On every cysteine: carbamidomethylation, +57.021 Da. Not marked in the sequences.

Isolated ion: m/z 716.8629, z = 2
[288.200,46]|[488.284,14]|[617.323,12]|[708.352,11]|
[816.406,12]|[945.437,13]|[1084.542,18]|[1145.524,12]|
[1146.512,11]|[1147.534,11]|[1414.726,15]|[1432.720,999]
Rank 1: MSLGGVRDEAEIR
Reliability: 90%
Could also be: none
Mods: none; Chemical formula: C58H101N19O21S; Theoretical neutral mass: 1431.7140 Da; Matched intensity: 97%; Backbone bonds with an ion: 3 of 12; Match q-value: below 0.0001; Protein match: Lon protease (lon, B8GX12); Location: 376-388; Species: Caulobacter vibrioides; Precursor neutral mass: 1431.711 Da
Fragment assignments: precursor 1432.72; y2 288.20; y10-NH3 1084.54; y4 488.28; b9 945.44; b11 1145.52; b8 816.41; y5 617.32; precursor-NH3++ 708.35

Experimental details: Sample species: Caulobacter vibrioides NA1000. Recorded for this sample: strain: NA1000; material: whole cells. Protease for the digest: trypsin. The data come from timsTOF Pro.